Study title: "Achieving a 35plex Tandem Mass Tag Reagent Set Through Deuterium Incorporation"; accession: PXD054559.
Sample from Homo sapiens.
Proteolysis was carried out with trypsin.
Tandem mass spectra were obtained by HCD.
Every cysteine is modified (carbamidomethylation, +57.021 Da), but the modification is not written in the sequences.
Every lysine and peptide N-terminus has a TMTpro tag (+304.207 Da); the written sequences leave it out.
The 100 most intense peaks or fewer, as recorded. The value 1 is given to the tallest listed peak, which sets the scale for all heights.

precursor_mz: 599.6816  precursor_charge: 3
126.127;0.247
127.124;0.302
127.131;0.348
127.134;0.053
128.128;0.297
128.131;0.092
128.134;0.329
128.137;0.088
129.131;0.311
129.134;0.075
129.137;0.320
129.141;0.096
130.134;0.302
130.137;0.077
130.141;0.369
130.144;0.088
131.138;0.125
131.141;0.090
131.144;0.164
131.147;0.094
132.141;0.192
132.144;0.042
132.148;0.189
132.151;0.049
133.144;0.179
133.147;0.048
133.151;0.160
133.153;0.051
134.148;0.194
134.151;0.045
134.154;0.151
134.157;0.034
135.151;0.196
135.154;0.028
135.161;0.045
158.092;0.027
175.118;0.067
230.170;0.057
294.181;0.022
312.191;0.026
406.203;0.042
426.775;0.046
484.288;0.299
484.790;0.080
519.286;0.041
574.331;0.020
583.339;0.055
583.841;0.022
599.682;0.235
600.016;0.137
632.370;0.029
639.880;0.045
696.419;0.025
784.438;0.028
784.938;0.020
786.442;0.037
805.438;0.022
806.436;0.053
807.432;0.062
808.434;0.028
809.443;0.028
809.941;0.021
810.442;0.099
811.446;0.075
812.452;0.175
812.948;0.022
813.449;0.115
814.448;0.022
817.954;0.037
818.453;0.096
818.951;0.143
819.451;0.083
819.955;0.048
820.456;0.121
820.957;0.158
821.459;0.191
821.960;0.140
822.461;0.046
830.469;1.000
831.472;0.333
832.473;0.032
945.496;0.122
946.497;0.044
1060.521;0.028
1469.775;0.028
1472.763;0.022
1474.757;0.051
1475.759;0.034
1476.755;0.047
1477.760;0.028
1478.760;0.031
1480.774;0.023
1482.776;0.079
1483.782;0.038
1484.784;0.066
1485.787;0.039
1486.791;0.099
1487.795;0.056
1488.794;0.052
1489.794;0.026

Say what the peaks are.
175.118 → y(1) +R
406.203 → y(4) +SSG
519.286 → y(5) +L
632.370 → y(6) +L
830.469 → y(8) +PT
945.496 → y(9) +D
1060.521 → y(10) +D
426.775 → b(2)^2 +KD
484.288 → b(3)^2 +D
583.339 → b(5)^2 +PT
639.880 → b(6)^2 +L
696.419 → b(7)^2 +L
158.092 → y(1)-NH3
812.452 → y(8)-H2O
574.331 → b(5)-H2O^2
599.682 → p^3
294.181 → internal PTL-H2O
312.191 → internal PTL
126.127 → reporter ion
127.124 → reporter ion
127.131 → reporter ion
127.134 → reporter ion
128.128 → reporter ion
128.131 → reporter ion
128.134 → reporter ion
128.137 → reporter ion
129.131 → reporter ion
129.134 → reporter ion
129.137 → reporter ion
129.141 → reporter ion
130.134 → reporter ion
130.137 → reporter ion
130.141 → reporter ion
130.144 → reporter ion
131.138 → reporter ion
131.141 → reporter ion
131.144 → reporter ion
131.147 → reporter ion
132.141 → reporter ion
132.144 → reporter ion
132.148 → reporter ion
132.151 → reporter ion
133.144 → reporter ion
133.147 → reporter ion
133.151 → reporter ion
133.153 → reporter ion
134.148 → reporter ion
134.151 → reporter ion
134.154 → reporter ion
134.157 → reporter ion
135.151 → reporter ion
135.154 → reporter ion
135.161 → reporter ion
484.790 → b(3)^2 isotope
583.841 → b(5)^2 isotope
600.016 → p^3 isotope
813.449 → y(8)-H2O isotope
814.448 → y(8)-H2O 2nd isotope
831.472 → y(8) isotope
832.473 → y(8) 2nd isotope
946.497 → y(9) isotope

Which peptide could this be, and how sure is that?
KDDPTLLSSGR [very strong]

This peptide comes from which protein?
Protein-L-isoaspartate(D-aspartate) O-methyltransferase (PCMT1, P22061), residues 125 to 135.

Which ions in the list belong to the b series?
b2, b3, b5, b6 and b7.